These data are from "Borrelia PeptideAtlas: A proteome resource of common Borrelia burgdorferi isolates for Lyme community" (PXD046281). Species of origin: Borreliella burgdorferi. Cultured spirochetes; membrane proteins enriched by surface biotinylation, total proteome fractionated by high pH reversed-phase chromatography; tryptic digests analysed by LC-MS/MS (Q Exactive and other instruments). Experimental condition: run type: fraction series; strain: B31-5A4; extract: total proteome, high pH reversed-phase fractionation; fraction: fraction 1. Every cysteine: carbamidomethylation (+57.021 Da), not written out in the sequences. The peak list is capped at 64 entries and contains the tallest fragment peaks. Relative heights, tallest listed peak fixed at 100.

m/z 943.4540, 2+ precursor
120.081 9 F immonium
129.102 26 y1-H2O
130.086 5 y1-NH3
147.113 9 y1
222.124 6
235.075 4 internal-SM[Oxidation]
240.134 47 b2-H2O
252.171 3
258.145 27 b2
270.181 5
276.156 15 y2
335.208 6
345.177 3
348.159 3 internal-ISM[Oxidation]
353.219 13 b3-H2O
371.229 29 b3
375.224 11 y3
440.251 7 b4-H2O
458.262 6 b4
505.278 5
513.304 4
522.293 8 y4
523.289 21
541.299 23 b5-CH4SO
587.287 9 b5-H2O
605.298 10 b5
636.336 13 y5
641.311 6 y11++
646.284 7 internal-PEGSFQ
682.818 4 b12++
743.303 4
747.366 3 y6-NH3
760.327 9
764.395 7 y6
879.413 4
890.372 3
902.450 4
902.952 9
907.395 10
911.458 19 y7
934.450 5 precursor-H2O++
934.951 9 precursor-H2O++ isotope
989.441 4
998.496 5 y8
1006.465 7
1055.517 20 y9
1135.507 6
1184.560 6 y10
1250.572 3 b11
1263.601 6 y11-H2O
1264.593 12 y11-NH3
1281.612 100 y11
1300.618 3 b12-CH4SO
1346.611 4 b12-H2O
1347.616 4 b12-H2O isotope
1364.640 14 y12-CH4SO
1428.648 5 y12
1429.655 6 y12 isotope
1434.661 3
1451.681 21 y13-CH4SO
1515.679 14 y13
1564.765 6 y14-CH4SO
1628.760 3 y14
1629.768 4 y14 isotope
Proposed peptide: EKISM[Oxidation]PEGSFQNFVEK, secure
Calculated mass: 1884.8928 Da
Precursor mass error: +0.4 ppm
Matched intensity: 83%
Stretches of unproven order: E1-K2